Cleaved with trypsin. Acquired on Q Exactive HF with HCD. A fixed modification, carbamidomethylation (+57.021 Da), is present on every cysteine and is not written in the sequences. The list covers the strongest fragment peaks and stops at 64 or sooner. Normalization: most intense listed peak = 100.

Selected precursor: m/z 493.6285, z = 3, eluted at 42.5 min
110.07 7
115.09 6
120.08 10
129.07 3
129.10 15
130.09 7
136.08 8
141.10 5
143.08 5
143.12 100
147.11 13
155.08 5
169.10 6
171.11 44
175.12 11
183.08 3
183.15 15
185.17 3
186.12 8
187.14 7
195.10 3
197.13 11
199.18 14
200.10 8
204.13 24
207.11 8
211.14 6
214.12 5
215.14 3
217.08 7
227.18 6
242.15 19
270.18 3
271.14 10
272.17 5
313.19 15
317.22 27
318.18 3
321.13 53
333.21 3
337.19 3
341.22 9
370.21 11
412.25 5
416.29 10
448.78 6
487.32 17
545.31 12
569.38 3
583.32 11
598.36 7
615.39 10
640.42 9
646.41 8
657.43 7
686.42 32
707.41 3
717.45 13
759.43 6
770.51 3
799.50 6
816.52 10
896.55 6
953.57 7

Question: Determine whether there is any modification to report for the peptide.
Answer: No modification to report.

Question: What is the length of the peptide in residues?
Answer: Residue count: 16.

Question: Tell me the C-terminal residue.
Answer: K = lysine.

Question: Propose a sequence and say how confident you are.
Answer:
1) AVAAVNGPIAQAVLGK: almost certain, 99%

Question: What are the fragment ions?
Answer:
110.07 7 n/a
115.09 6 internal AA-CO
120.08 10 n/a
129.07 3 n/a
129.10 15 y1-H2O
130.09 7 y1-NH3
136.08 8 n/a
141.10 5 n/a
143.08 5 internal AA
143.12 100 a2
147.11 13 y1
155.08 5 internal GP
169.10 6 n/a
171.11 44 b2
175.12 11 n/a
183.08 3 n/a
183.15 15 internal PI-CO
185.17 3 n/a
186.12 8 y2-H2O
187.14 7 n/a
195.10 3 n/a
197.13 11 n/a
199.18 14 n/a
200.10 8 internal AQ
204.13 24 y2
207.11 8 n/a
211.14 6 internal PI
214.12 5 internal VN
215.14 3 n/a
217.08 7 n/a
227.18 6 n/a
242.15 19 b3
270.18 3 internal VLG
271.14 10 internal VNG
272.17 5 n/a
313.19 15 b4
317.22 27 y3
318.18 3 n/a
321.13 53 n/a
333.21 3 n/a
337.19 3 n/a
341.22 9 internal VAAV
370.21 11 internal AQAV
412.25 5 b5
416.29 10 y4
448.78 6 y9++
487.32 17 y5
545.31 12 n/a
569.38 3 n/a
583.32 11 b7
598.36 7 y6-NH3
615.39 10 y6
640.42 9 n/a
646.41 8 n/a
657.43 7 n/a
686.42 32 y7
707.41 3 n/a
717.45 13 n/a
759.43 6 n/a
770.51 3 n/a
799.50 6 y8
816.52 10 n/a
896.55 6 y9
953.57 7 y10

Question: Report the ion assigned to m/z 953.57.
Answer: You are looking at y10 at m/z 953.57, which corresponds to the last 10 residues (GPIAQAVLGK), charge 1+.

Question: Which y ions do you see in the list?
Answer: y1, y2, y3, y4, y5, y6, y7, y8, y9 and y10.

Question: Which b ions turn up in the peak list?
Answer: b2, b3, b4, b5 and b7.

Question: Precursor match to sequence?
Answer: Error +1.4 ppm vs. calculated m/z 493.6278.